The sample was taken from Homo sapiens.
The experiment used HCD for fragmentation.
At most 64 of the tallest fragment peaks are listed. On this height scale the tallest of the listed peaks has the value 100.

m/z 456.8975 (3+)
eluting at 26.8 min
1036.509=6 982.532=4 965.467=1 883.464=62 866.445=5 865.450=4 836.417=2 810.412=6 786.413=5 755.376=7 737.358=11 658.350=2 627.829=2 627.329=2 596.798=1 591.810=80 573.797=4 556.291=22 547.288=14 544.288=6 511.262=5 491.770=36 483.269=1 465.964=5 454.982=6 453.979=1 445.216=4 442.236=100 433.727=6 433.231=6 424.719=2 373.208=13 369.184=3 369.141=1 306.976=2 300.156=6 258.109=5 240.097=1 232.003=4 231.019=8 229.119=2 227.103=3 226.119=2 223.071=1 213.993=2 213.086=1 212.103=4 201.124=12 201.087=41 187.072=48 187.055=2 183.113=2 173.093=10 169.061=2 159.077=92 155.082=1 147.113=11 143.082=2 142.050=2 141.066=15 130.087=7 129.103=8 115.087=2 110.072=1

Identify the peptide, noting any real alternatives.
  DAAEVPQREPEK | firm, 99%

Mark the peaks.
  442.24 y7(2+)
  159.08 a2
  591.81 y10(2+)
  883.46 y7
  187.07 b2
  201.09 int(AE)
  491.77 y8(2+)
  556.29 y9(2+)
  547.29 y9-H2O(2+)
  373.21 y3
  201.12 int(EV-CO)
  737.36 int(PQREPE)
  147.11 y1
  173.09 int(AE-CO)
  129.10 y1-H2O
  130.09 y1-NH3
  433.23 y7-H2O(2+)
  433.73 y7-NH3(2+)
  300.16 int(AEV)
  786.41 y6
  511.26 int(PQRE)
  866.45 y7-NH3
  258.11 b3
  982.53 y8
  865.45 y7-H2O
  227.10 int(EP)
  115.09 int(AA-CO)
  169.06 b2-H2O
  658.35 y5
  627.83 y11(2+)+i
  226.12 int(PQ)
  627.33 y11(2+)
  143.08 int(AA)
  229.12 int(EV)
  369.14 b4-H2O
  240.10 b3-H2O

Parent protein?
Protein OS-9 (OS9, Q13438), residues 391 to 402.